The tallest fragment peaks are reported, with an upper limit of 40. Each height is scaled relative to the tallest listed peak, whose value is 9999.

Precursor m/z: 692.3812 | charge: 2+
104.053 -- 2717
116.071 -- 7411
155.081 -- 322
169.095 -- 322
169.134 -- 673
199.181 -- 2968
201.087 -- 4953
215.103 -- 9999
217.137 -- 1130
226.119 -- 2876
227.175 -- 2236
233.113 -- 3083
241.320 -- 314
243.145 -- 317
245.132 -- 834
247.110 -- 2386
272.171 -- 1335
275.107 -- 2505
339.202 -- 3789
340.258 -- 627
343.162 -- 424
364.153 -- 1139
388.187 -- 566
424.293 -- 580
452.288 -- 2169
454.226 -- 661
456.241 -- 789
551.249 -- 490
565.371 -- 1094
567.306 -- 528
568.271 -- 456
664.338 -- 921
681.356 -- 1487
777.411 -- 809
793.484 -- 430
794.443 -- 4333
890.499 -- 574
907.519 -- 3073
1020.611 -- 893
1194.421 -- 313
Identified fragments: 233.113 y_2, 364.153 y_3, 227.175 b_2, 456.241 b_4, 681.356 b_6, 794.443 b_7, 907.519 b_8, 1020.611 b_9, 215.103 y_2-H2O, 664.338 b_6-NH3, 777.411 b_7-NH3, 890.499 b_8-NH3, 199.181 a_2, 217.137 internal LM-CO, 226.119 internal PQ, 245.132 internal LM, 247.110 internal ME(me)-CO, 275.107 internal ME(me), 339.202 internal PQL, 340.258 internal LIL, 343.162 internal LND, 388.187 internal LME(me), 452.288 internal PQLI, 454.226 internal DPQL, 565.371 internal PQLIL, 104.053 immonium M
ID: LLNDPQLILME(me)A (90%)
Chemical formula: C62H106N14O19S; Monoisotopic mass: 1382.7479 Da; Mass error: -0.1 ppm; Intensity explained: 75%; Bonds covered: 7 of 11; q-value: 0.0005; Protein match: Dihydrolipoyllysine-residue acetyltransferase component of pyruvate dehydrogenase complex (pdhC, P21883); Position in protein: 431-442; Taxon: Bacillus subtilis; Observed mass: 1382.748 Da; Residues the ladder does not order: N3-D4, P5-Q6, E11-A12

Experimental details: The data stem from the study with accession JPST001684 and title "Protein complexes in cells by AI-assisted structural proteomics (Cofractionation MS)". The sample originates from Bacillus subtilis subsp. subtilis str. 168. The sample: strain: 168. Cleavage enzyme: trypsin. Recorded on Q Exactive.